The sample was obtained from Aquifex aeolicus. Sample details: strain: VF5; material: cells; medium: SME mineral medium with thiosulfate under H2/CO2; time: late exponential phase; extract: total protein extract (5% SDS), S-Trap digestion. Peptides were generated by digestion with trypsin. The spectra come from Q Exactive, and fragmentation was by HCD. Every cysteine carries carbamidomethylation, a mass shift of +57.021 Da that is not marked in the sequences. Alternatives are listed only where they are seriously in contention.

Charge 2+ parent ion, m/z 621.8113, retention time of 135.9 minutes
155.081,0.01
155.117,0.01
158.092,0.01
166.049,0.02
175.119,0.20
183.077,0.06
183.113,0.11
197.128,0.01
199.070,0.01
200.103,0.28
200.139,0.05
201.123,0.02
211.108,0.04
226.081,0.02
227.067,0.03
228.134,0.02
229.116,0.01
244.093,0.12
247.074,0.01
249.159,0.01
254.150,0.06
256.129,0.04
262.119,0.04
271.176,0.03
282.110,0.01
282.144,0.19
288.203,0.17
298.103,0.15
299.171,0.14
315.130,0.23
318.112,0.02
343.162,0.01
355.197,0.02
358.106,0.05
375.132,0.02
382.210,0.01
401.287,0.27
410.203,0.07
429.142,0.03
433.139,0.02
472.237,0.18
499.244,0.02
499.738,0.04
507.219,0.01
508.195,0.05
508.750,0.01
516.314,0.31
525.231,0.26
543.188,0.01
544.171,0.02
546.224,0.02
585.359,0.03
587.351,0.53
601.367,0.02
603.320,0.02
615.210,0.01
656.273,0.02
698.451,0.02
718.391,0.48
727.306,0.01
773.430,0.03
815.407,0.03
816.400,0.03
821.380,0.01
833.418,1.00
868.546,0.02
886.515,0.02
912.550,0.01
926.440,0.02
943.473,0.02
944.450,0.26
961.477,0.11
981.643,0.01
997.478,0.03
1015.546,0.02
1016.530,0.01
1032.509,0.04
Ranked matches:
* (-17.03)-QVAQDMADILR, probability 99%
Molecular formula: C52H87N15O18S
Error: +0.5 ppm
Explained intensity: 83%
Cleavages seen: 9 of 10
Protein match: Fructose-1,6-bisphosphate aldolase/phosphatase (fbp, O67659)
Protein positions: 320-330
Species: Aquifex aeolicus
Residues whose order the peaks leave open: Q1-V2
Assignments: 175.119 is y1 | 288.203 is y2 | 401.287 is y3 | 516.314 is y4 | 587.351 is y5 | 718.391 is y6 | 833.418 is y7 | 961.477 is y8 | 1032.509 is y9 | 211.108 is b2 | 282.144 is b3 | 410.203 is b4 | 525.231 is b5 | 656.273 is b6 | 727.306 is b7 | 158.092 is y1-NH3 | 271.176 is y2-NH3 | 815.407 is y7-H2O | 943.473 is y8-H2O | 944.450 is y8-NH3 | 472.237 is y8-H2O++ | 507.219 is b5-H2O | 183.113 is a2 | 254.150 is a3 | 382.210 is a4 | 200.103 is internal-AQ | 201.123 is internal-DI-CO | 229.116 is internal-DI | 244.093 is internal-QD | 247.074 is internal-DM | 299.171 is internal-VAQ | 315.130 is internal-AQD | 318.112 is internal-DMA | 375.132 is internal-QDM | 433.139 is internal-DMAD